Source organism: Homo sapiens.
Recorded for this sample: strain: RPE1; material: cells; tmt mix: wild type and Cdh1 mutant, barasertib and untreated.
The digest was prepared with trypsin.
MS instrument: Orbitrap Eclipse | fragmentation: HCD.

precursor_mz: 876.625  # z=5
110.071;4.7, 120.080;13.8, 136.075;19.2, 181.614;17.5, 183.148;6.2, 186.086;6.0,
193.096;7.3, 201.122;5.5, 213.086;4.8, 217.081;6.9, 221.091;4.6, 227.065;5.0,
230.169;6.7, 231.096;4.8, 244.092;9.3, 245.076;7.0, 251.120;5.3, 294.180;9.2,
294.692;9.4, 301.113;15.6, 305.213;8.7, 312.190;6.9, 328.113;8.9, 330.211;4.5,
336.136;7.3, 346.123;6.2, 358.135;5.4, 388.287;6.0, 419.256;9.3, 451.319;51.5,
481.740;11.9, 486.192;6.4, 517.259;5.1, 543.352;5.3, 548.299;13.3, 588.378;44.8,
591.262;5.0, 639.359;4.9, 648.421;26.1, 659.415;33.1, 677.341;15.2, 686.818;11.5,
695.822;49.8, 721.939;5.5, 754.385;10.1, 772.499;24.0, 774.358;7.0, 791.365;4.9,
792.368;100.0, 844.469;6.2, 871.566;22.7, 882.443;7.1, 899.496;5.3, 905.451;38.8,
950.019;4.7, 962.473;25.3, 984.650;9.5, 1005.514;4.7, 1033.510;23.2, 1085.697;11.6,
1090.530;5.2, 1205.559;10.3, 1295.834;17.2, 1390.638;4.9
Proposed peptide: (tmtpro)-NEEDIGAGDQGLMFGYATDETEEC(cam)M(ox)PLTIVLAHK(tmtpro)
Assignment confidence: very likely
Also possible: (tmtpro)-NEEDIGAGDQGLM(ox)FGYATDETEEC(cam)MPLTIVLAHK(tmtpro) - long shot
Too few site-determining ions to place the modification firmly.
PTMs: a TMTpro tag on the N-terminus, carbamidomethylation on C24, oxidation on M25 and a TMTpro tag on K34
Elemental formula: C176[13C]14H298N42[15N]4O65S3
Monoisotopic mass: 4378.0940 Da
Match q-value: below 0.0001
Species: Homo sapiens
Precursor neutral mass: 4378.089 Da
Assigned peaks for the first candidate:
b4	792.368
y1	451.319
y2	588.378
b5	905.451
y3	659.415
y9 2+	648.421
b6	962.473
y4	772.499
b7	1033.510
y5	871.566
imm Y	136.075
y9	1295.834
internal GDQ	301.113
b3	677.341
imm F	120.080
b2	548.299
y7	1085.697
b9	1205.559
y6	984.650
y2 2+	294.692
internal DQ	244.092
b1	419.256
internal PLT-H2O	294.180
internal TDE-H2O	328.113
whole tag	305.213
internal MFG	336.136
internal GY-CO	193.096
internal ED	245.076
b4-H2O	774.358
internal TD	217.081
internal PLT	312.190
internal TDE	346.123
internal QG	186.086
y10 2+	721.939
internal GDQG	358.135
y7 2+	543.352
b8	1090.530
internal ED-H2O	227.065
b11	1390.638
internal ET-H2O	213.086
internal ET	231.096
imm H	110.071
a7	1005.514
internal GY	221.091
y3 2+	330.211